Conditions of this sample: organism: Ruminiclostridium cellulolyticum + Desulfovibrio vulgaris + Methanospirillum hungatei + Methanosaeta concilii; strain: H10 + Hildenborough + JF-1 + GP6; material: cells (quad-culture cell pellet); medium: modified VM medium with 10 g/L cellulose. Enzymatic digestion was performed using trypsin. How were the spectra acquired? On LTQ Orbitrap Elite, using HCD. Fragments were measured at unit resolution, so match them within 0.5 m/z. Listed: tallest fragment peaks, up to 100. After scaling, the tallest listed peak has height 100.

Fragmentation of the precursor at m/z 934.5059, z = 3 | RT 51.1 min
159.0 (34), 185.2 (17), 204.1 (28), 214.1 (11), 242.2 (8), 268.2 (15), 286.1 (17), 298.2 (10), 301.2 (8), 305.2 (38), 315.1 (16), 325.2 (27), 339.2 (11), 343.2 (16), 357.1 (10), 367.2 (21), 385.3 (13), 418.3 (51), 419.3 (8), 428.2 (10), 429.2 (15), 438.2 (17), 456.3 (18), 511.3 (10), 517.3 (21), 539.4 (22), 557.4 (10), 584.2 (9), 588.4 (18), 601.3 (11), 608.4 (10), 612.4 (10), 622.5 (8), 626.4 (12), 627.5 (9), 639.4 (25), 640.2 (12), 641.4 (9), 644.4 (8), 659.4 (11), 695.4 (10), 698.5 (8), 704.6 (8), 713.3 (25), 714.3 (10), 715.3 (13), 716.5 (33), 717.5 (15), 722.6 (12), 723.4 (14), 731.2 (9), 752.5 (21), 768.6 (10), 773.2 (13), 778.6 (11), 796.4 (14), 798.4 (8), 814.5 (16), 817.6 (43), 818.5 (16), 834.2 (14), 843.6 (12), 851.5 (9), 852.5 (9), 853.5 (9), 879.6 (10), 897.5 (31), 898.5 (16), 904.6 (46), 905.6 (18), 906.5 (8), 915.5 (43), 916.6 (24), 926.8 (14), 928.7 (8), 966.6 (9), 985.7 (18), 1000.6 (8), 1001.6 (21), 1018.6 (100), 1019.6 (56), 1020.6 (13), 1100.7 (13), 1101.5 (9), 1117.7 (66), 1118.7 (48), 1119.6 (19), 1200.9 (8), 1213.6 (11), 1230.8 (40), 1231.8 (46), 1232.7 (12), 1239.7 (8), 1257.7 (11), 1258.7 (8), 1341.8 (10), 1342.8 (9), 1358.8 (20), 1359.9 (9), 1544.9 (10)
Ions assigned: [(159.0, "W immonium"), (185.2, "b2"), (204.1, "y2"), (268.2, "b3-H2O"), (286.1, "b3"), (305.2, "y3"), (385.3, "b4"), (418.3, "y4"), (419.3, "y4 13C"), (456.3, "b5"), (517.3, "y5"), (539.4, "b6-H2O"), (557.4, "b6"), (588.4, "y6"), (626.4, "b7-H2O"), (644.4, "b7"), (659.4, "y7"), (698.5, "y8-H2O"), (713.3, "b8-H2O or b14-H2O 2+"), (716.5, "y8"), (717.5, "y8 13C"), (722.6, "b14 2+"), (773.2, "y15 2+"), (814.5, "b9-H2O"), (817.6, "y9"), (818.5, "y9 13C"), (904.6, "y10"), (905.6, "y10 13C"), (915.5, "b10-H2O"), (916.6, "b10-H2O 13C"), (928.7, "precursor-H2O 3+"), (985.7, "y19 2+"), (1000.6, "y11-H2O"), (1001.6, "y11-NH3"), (1018.6, "y11"), (1019.6, "y11 13C"), (1100.7, "y12-NH3"), (1101.5, "y12-NH3 13C"), (1117.7, "y12"), (1118.7, "y12 13C"), (1230.8, "y13"), (1239.7, "b13-H2O"), (1257.7, "b13"), (1341.8, "y14-NH3"), (1342.8, "y14-NH3 13C"), (1358.8, "y14"), (1359.9, "y14 13C"), (1544.9, "y15")]
Ranking: {"IATVATSSTTPINWQLVNSTGAAVLTGK": "99%"}
Calculated monoisotopic mass: 2800.4971 Da
Mass error: -0.4 ppm
Backbone bonds with an ion: 21 of 27
Protein: Glucanase (Ccel_0732, B8I7V4)
Position in protein: 230-257
Taxon: Ruminiclostridium cellulolyticum
Precursor neutral mass: 2800.496 Da